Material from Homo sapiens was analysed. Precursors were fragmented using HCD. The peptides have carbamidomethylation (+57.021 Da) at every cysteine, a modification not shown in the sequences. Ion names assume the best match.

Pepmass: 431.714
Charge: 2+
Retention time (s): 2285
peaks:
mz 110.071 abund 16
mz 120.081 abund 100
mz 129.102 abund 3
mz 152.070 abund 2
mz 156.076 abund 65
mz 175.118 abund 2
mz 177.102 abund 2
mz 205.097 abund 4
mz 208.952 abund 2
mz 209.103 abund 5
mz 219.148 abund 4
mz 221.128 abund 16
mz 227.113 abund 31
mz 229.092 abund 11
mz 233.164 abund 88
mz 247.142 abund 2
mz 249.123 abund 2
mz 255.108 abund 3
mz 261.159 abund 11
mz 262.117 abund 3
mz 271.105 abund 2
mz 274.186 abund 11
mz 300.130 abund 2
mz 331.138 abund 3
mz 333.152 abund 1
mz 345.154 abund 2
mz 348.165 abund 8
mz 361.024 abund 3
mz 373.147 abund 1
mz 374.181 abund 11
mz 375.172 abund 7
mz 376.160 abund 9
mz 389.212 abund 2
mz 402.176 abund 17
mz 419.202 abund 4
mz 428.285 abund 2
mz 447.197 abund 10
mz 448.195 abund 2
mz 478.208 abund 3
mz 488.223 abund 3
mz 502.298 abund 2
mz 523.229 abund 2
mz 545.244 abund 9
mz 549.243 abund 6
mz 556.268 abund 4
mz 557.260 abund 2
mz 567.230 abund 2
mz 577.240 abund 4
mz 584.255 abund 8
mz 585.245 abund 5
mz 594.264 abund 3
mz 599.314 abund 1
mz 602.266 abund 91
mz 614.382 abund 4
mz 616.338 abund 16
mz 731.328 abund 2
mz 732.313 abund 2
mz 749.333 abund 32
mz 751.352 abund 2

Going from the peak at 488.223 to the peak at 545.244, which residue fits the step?
Between the peaks lies a gap of 57.021, matching glycine (G), for which the residue mass is 57.021.

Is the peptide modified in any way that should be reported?
No, nothing to report.

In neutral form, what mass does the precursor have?
M = (m/z − 1.00728) × 2 = 861.413 Da.

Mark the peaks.
y1 156.076
y2 227.113
y3 374.181
y4 488.223
y5 545.244
y6 602.266
y7 749.333
y7++ 375.172
b2 261.159
y2-H2O 209.103
y6-NH3 585.245
y7-NH3 732.313
a2 233.164
internal FG-CO 177.102
internal FG 205.097
internal GGN 229.092
internal NF 262.117
internal NFA 333.152
internal FGGN 376.160
imm. H 110.071
imm. F 120.081

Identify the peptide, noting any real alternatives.
#1 LFGGNFAH | confident

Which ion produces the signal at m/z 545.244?
The peak at m/z 545.244 is assigned to y5, which represents the last 5 residues (GNFAH), charge 1+.